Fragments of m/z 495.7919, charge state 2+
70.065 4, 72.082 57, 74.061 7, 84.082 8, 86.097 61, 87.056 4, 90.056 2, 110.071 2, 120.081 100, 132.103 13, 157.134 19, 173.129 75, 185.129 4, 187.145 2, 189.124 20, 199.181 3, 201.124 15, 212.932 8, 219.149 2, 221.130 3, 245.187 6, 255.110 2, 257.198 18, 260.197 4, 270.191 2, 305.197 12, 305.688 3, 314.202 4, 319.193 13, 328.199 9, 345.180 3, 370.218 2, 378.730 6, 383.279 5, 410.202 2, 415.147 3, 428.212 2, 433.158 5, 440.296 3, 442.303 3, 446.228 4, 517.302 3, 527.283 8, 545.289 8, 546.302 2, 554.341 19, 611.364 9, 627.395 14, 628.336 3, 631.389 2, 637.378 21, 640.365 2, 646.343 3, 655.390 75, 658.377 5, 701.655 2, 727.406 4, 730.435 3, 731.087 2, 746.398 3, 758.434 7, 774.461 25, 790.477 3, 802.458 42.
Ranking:
- RLLGNTFVA, 98%
Formula: C45H75N13O12; Monoisotopic mass: 989.5658 Da; Precursor error: +3.5 ppm; Cleavages seen: 7 of 8; Taxon: Homo sapiens; Residues the ladder does not order: R1-L2
Fragment assignments: imm F = 120.081, b6 = 655.390, imm L/I = 86.097, imm V = 72.082, b7 = 802.458, a7 = 774.461, b6-H2O = 637.378, y2 = 189.124, b5 = 554.341, a6 = 627.395, b6-H2O²⁺ = 319.193, b6²⁺ = 328.199, imm T = 74.061, b3 = 383.279, imm N = 87.056, b4 = 440.296, y1 = 90.056, b2 = 270.191

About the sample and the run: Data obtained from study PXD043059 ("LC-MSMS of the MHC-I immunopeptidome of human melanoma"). The sample was obtained from Homo sapiens. The samples were not digested with a protease. Which instrument? orbitrap.